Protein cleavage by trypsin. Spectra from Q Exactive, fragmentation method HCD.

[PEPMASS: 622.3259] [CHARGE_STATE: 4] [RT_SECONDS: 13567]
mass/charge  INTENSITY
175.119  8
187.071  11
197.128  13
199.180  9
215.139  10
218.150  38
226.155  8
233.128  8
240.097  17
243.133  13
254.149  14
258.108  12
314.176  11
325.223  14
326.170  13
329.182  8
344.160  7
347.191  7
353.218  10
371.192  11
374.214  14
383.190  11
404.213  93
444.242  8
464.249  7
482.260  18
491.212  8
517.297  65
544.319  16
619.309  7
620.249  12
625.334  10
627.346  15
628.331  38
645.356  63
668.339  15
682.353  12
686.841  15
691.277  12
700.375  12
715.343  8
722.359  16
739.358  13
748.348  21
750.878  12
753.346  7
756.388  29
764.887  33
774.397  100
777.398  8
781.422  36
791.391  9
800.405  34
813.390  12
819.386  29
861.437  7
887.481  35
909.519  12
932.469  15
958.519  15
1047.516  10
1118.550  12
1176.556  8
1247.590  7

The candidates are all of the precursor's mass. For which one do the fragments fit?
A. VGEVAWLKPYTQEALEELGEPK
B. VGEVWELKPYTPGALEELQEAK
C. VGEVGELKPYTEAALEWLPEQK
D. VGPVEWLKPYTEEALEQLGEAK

D: VGPVEWLKPYTEEALEQLGEAK.

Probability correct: 0.99
Peak annotations: 187.071 internal GE | 197.128 internal PV | 215.139 internal LE-CO | 218.150 y2 | 226.155 a3 | 240.097 internal EQ-H2O | 243.133 internal LE | 254.149 b3 | 258.108 internal EQ | 314.176 y6-H2O²⁺ | 325.223 a4 | 326.170 internal PVE | 329.182 y3-H2O | 347.191 y3 | 353.218 b4 | 371.192 internal LEQ | 383.190 internal GPVE | 404.213 y4 | 444.242 y8²⁺ | 464.249 b5-H2O | 482.260 b5 | 491.212 internal PYTE | 517.297 y5 | 625.334 internal PVEWL | 627.346 y6-H2O | 628.331 y6-NH3 | 645.356 y6 | 668.339 b6 | 756.388 y7-H2O | 764.887 b13²⁺ | 774.397 y7 | 777.398 y20³⁺ | 781.422 b7 | 800.405 b14²⁺ | 887.481 y8 | 909.519 b8 | 958.519 y9